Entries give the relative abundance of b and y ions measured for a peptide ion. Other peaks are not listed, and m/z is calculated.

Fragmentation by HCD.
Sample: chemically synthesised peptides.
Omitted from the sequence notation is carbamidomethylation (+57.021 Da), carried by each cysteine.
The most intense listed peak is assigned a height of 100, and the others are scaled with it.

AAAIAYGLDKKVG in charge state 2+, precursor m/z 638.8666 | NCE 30
143.0815	29	b2
175.1077	10	y2
214.1186	100	b3
303.2027	14	y3
327.2027	44	b4
358.7187	1	y7^2+
398.2398	27	b5
431.2976	24	y4
440.2504	9	y8^2+
475.7689	19	y9^2+
532.3110	24	y10^2+
546.3246	9	y5
551.8164	6	b11^2+
561.3031	7	b6
567.8295	25	y11^2+
601.3506	24	b12^2+
603.3481	6	y12^2+
618.3246	4	b7
659.4086	5	y6
716.4301	39	y7
731.4086	3	b8
846.4356	3	b9
879.4935	52	y8
950.5306	74	y9
974.5306	3	b10
1063.6146	10	y10
1102.6255	11	b11
1134.6517	7	y11

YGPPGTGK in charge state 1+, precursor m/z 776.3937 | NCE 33
204.1343	2	y2
221.0921	3	b2
305.1819	3	y3
318.1448	5	b3
362.2034	3	y4
415.1976	3	b4
459.2562	29	y5
472.2191	3	b5
556.3090	100	y6
573.2667	6	b6
613.3304	19	y7
630.2882	3	b7

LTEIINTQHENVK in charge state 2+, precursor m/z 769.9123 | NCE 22
147.1128	33	y1
215.1390	11	b2
344.1816	56	b3
360.2242	22	y3
457.2657	78	b4
489.2667	22	y4
541.7831	11	y9^2+
570.3497	33	b5
598.3251	44	y10^2+
626.3256	22	y5
647.3253	11	b11^2+
662.8464	67	y11^2+
713.3702	44	y12^2+
754.3842	22	y6
855.4319	33	y7
969.4749	100	y8
1050.5579	11	b9
1082.5588	78	y9
1179.6005	11	b10
1195.6429	22	y10
1392.7118	33	b12

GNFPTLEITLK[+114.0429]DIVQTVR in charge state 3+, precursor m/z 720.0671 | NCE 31
172.0717	65	b2
175.1190	9	y1
274.1874	5	y2
301.6847	1	y5^2+
319.1401	22	b3
375.2350	15	y3
503.2936	29	y4
536.8091	14	y8^2+
593.3511	8	y9^2+
602.3621	40	y5
630.3246	1	b6
643.8750	11	y10^2+
700.4170	11	y11^2+
715.4461	16	y6
764.9383	7	y12^2+
821.4803	10	y13^2+
830.4730	45	y7
872.0042	11	y14^2+
920.5306	100	y15^2+
994.0648	9	y16^2+
1072.6110	23	y8
1185.6949	10	y9
1286.7427	19	y10
1399.8268	6	y11
1528.8694	3	y12

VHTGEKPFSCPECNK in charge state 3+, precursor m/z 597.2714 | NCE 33
147.1128	8	y1
237.1346	100	b2
261.1557	9	y2
324.1445	6	y5^2+
338.1823	11	b3
375.2007	2	b7^2+
404.1598	7	y6^2+
421.1864	15	y3
447.6758	2	y7^2+
524.2463	4	b5
550.2290	4	y4
569.7365	11	y9^2+
572.2662	3	b10^2+
633.7839	12	y10^2+
647.2817	49	y5
652.3413	3	b6
685.3139	2	b12^2+
698.3052	2	y11^2+
726.8159	10	y12^2+
765.3292	1	b13^2+
777.3398	43	y13^2+
807.3124	11	y6
845.8693	2	y14^2+
894.3444	21	y7
1041.4128	8	y8
1138.4656	43	y9
1143.5251	2	b10
1266.5605	2	y10

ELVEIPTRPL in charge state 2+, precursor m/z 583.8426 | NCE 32
229.1547	1	y2
243.1339	11	b2
292.1818	2	y5^2+
342.2024	4	b3
471.2449	4	b4
583.3562	100	y5
696.4403	8	y6
825.4828	10	y7
924.5513	6	y8

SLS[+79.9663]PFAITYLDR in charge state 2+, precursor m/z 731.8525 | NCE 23
175.1190	6	y1
201.1234	32	b2
290.1459	12	y2
368.1217	61	b3
403.2299	15	y3
499.7689	2	y8^2+
548.2953	38	y9^2+
566.2933	23	y4
612.2429	8	b5
631.7945	68	y10^2+
667.3409	100	y5
688.3365	4	y11^2+
780.4250	77	y6
796.3641	10	b7
851.4622	46	y7
897.4117	3	b8
998.5306	15	y8
1095.5834	90	y9
1262.5817	22	y10
1288.5861	2	b11

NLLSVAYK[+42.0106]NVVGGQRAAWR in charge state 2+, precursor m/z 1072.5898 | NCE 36
175.1190	60	y1
228.1343	100	b2
341.2183	67	b3
361.1983	10	y2
428.2504	22	b4
432.2354	6	y3
503.2725	25	y4
773.9155	9	y13^2+
809.4341	7	y14^2+
901.4751	7	y8
902.4843	28	y16^2+
959.0263	20	y17^2+
1000.5435	8	y9
1617.8608	10	y14
1716.9292	7	y15

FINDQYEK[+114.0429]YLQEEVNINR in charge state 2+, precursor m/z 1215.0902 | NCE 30
175.1190	16	y1
261.1598	18	b2
289.1619	38	y2
375.2027	11	b3
402.2459	21	y3
490.2296	22	b4
516.2889	78	y4
615.3573	38	y5
618.2882	17	b5
744.3999	50	y6
760.3968	4	y11^2+
781.3515	16	b6
873.4424	69	y7
906.4498	5	y13^2+
910.3941	11	b7
1001.5010	96	y8
1027.9926	12	y15^2+
1085.0140	13	y16^2+
1114.5851	98	y9
1152.5320	17	b8
1277.6484	100	y10
1315.5953	8	b9
1428.6794	9	b10
1519.7864	36	y11
1648.8290	31	y12
1811.8922	19	y13
1939.9508	4	y14

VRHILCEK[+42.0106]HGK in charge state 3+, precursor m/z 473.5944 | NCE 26
147.1128	11	y1
197.1215	7	b3^2+
204.1343	23	y2
253.6635	25	b4^2+
256.1768	5	b2
310.2056	31	b5^2+
341.1932	18	y3
390.2209	14	b6^2+
393.2357	66	b3
400.6896	21	y6^2+
454.7422	13	b7^2+
457.2317	25	y7^2+
506.3198	74	b4
511.2987	17	y4
513.7737	10	y8^2+
539.7949	10	b8^2+
582.3032	12	y9^2+
608.3244	15	b9^2+
619.4039	24	b5
636.8351	10	b10^2+
640.3413	28	y5
660.3537	9	y10^2+
800.3719	100	y6
908.4771	4	b7
913.4560	22	y7
1078.5826	5	b8